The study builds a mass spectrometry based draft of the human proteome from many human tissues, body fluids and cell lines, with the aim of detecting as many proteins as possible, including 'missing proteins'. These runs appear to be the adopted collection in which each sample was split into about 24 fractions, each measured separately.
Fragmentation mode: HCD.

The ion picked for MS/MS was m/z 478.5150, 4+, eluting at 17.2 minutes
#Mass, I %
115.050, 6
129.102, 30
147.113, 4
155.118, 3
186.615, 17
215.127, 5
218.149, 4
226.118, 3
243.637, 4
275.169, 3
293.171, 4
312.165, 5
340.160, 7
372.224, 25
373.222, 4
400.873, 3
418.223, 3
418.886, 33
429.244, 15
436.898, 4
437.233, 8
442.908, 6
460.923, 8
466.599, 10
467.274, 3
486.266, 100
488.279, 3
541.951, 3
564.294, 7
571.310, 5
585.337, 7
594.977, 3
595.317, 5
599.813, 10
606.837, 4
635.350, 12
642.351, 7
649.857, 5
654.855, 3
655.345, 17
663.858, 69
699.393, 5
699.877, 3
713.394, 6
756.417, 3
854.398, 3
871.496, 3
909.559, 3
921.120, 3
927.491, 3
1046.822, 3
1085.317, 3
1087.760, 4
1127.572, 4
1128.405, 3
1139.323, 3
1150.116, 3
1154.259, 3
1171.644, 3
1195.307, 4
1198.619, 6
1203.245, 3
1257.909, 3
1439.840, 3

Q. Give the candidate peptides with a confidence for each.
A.
- KAAENKKKEAGGGGVGGPGAK: confident, 99%

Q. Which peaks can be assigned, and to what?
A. 147.113 y1 | 218.149 y2 | 275.169 y3 | 372.224 y4 | 186.615 y4^2 | 429.244 y5 | 215.127 y5^2 | 486.266 y6 | 243.637 y6^2 | 585.337 y7 | 293.171 y7^2 | 699.393 y16^2 | 466.599 y16^3 | 756.417 y17^2 | 642.351 b6 | 606.837 b12^2 | 635.350 b13^2 | 663.858 b14^2 | 442.908 b14^3 | 713.394 b15^2 | 129.102 y1-H2O | 654.855 b14-H2O^2 | 655.345 b14-NH3^2 | 115.050 internal-GG | 226.118 internal-PGA

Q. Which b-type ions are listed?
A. b6, b12, b13, b14 and b15.

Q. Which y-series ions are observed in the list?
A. y1, y2, y3, y4, y5, y6, y7, y16 and y17.

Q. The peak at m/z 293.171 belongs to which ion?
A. The peak at m/z 293.171 is y7^2: the last 7 residues (VGGPGAK), charge 2+.

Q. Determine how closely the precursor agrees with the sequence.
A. Error -1.3 ppm vs. calculated m/z 478.5156.